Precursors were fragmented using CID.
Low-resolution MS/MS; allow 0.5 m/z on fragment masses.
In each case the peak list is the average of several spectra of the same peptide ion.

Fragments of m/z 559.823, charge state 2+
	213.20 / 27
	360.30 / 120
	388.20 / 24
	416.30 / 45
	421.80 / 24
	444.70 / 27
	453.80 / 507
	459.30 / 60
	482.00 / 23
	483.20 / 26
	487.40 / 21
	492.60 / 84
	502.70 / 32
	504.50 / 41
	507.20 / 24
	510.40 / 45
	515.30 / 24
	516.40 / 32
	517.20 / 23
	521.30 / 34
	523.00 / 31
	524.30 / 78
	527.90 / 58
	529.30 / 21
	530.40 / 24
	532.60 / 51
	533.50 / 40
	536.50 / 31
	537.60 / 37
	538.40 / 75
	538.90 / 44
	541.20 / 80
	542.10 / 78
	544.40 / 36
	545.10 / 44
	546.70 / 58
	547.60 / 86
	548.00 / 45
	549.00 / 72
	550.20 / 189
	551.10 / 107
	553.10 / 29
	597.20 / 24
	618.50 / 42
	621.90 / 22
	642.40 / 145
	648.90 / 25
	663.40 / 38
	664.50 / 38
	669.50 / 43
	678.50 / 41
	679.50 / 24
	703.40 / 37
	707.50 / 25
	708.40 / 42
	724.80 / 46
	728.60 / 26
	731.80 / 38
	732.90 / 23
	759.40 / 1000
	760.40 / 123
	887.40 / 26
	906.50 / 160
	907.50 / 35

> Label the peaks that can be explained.
* 416.30 = y4
* 759.40 = y7 +PVF
* 906.50 = y8 +M(ox)
* 453.80 = y8^2+
* 213.20 = b2 +VL
* 360.30 = b3 +M(ox)
* 703.40 = b6 +PVF
* 887.40 = b8 +AL
* 538.40 = b5-H2O
* 760.40 = y7 M+1
* 907.50 = y8 M+1

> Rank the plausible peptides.
- VLM(ox)PVFALGR (confidence 0.98)

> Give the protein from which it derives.
Endoribonuclease ysh1 (ysh1, O13794), residues 243 to 252.

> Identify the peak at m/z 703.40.
m/z 703.40 represents b6, namely the first 6 residues (VLMPVF), charge 1+.